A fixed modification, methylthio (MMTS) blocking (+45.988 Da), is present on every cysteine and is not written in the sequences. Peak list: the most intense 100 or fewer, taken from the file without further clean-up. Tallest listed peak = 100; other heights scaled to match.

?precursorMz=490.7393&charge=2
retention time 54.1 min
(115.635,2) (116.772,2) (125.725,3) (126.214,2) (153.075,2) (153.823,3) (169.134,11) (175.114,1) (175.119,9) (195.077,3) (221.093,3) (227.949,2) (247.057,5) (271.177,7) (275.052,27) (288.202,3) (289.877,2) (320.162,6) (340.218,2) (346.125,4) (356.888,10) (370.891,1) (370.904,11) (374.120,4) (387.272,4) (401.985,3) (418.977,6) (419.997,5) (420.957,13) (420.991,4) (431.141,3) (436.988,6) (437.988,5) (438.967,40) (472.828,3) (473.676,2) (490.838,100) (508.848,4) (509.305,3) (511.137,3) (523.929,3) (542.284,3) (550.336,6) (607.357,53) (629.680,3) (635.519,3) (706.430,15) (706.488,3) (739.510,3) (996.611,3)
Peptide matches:
- [Formyl]-CPVGYVLR: good
Modifications: formylation on the N-terminus | Formula: C43H69N11O11S2 | Theoretical neutral mass: 979.4619 Da | Error: +2.1 ppm | Bond coverage: 6 of 7 | Protein: Fibrillin-1 (Fbn1, Q61554) | Taxon: Mus musculus | Residues the ladder does not order: C1-P2
Assignments: 175.12 y1; 221.09 int(GY); 247.06 a2; 271.18 y2-17; 275.05 b2; 288.20 y2; 320.16 int(VGY); 346.13 a3; 374.12 b3; 387.27 y3; 431.14 b4; 550.34 y4; 607.36 y5; 706.43 y6

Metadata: Source organism: Mus musculus. The digestion used trypsin. Measured on Q Exactive HF-X.